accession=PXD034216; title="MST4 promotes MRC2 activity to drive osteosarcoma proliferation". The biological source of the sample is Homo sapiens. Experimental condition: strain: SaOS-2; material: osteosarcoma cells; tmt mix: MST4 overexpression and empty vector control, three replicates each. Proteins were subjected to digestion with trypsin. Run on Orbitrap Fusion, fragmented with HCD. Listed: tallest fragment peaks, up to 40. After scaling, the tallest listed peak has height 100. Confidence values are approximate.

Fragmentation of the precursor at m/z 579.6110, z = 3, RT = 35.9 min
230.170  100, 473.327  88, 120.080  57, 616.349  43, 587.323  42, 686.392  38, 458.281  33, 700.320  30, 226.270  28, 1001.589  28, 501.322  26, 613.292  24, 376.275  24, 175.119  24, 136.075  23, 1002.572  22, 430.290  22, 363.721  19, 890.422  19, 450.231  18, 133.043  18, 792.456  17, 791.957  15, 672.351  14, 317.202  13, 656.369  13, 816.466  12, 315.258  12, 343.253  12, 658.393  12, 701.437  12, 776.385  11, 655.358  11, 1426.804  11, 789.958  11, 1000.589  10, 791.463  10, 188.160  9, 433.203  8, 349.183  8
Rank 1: (+229.16)-SLADC(+57.02)NFSYTSSR (high)
Mods: a TMT 6/10/11-plex tag on the N-terminus and carbamidomethylation on C5
Molecular formula: C70[13C]4H114N19[15N]O26S
Calculated monoisotopic mass: 1735.8038 Da
Precursor error: +4.2 ppm
Bonds covered: 11 of 12
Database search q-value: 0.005
Source protein: Rapamycin-insensitive companion of mTOR (RICTOR, Q6R327)
Location: 1313-1325
Neutral mass: 1735.811 Da
Matched peaks: 230.170 cleaved tag, 473.327 a3, 120.080 imm F, 616.349 b4, 700.320 y6, 501.322 b3, 613.292 y5, 175.119 y1, 136.075 imm Y, 430.290 b2, 890.422 b6, 450.231 y4, 133.043 imm C(cam), 317.202 b1, 776.385 b5, 433.203 y4-17, 349.183 y3